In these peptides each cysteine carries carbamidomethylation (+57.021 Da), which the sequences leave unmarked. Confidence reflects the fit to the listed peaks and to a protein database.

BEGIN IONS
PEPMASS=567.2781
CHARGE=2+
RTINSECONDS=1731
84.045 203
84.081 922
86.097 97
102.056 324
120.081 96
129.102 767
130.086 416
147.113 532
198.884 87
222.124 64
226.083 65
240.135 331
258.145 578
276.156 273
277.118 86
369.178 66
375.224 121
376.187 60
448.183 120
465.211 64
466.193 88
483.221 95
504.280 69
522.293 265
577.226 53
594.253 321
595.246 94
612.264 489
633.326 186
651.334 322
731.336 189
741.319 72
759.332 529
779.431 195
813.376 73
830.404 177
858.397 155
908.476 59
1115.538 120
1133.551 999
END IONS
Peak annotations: a1 = 84.045 | immonium K-NH3 = 84.081 | immonium E = 102.056 | immonium F = 120.081 | y1-H2O = 129.102 | y1-NH3 = 130.086 | y1 = 147.113 | b2 = 226.083 | y2-H2O = 258.145 | y2 = 276.156 | EF internal = 277.118 | y3 = 375.224 | EFV internal = 376.187 | b4-H2O = 465.211 | b4-NH3 = 466.193 | b4 = 483.221 | y4-H2O = 504.280 | y4 = 522.293 | b5-H2O = 594.253 | b5 = 612.264 | y5-H2O = 633.326 | y5 = 651.334 | a6 = 731.336 | b6-H2O = 741.319 | b6 = 759.332 | y6 = 779.431 | a7 = 830.404 | b7 = 858.397 | y7 = 908.476 | prec = 1133.551
Candidate sequences:
1) (pyro)-QNEKEFVEK	secure, 99%
Calculated mass: 1132.5401 Da
Error: +1.4 ppm
Backbone bonds with an ion: 7 of 8
Protein match: Small ribosomal subunit protein uS5 (rpsE, A0AAE6M9H1)
Residues: 12-20
Observed mass: 1132.542 Da

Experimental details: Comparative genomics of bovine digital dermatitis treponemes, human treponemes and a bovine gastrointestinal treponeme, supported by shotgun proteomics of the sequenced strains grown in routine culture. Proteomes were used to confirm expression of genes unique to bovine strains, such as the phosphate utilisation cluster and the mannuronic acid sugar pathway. Sample conditions: organism: Treponema phagedenis; material: cell pellet. Peptides were generated by digestion with trypsin. The spectra were recorded on Q Exactive.